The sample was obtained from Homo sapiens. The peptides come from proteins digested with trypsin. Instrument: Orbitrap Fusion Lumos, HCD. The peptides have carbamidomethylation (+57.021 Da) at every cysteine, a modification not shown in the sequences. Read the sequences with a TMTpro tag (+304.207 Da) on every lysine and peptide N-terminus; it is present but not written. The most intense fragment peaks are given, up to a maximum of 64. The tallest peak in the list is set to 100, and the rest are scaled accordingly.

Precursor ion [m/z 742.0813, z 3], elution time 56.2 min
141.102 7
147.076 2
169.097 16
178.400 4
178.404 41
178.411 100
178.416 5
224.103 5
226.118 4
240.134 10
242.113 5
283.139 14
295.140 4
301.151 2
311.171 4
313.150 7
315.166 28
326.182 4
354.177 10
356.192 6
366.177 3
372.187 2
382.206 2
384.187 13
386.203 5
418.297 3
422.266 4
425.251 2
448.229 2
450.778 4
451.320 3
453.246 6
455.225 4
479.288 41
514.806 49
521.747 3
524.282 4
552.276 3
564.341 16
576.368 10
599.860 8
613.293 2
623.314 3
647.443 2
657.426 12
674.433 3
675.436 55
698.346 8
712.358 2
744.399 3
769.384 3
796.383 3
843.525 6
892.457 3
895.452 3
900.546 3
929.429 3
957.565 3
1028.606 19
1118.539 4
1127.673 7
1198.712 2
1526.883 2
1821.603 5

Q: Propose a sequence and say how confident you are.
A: LASVPAGGAVAVSAAPGSAAPAAG [firm, 99%]

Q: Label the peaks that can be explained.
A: y2 (147.076), PGS-H2O internal (224.103), PAG internal (226.118), AAP internal (240.134), PGS internal (242.113), PAGG internal (283.139), AAPA internal (311.171), APGS internal (313.150), y4 (315.166), PAGGA internal (354.177), PGSAA internal (384.187), y5 (386.203), b1 (418.297), PAGGAV internal (453.246), b3 (576.368), a4 (647.443), b4-H2O (657.426), b4 (675.436), y9 (698.346), y10 (769.384), b6 (843.525), b7 (900.546), b8 (957.565), b9 (1028.606), b10 (1127.673), b11 (1198.712), b15 (1526.883)

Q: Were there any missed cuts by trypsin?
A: No missed sites.

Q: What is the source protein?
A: Large ribosomal subunit protein P2 (RPLP2, P05387), residues 62 to 85.

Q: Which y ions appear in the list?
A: y2, y4, y5, y9 and y10.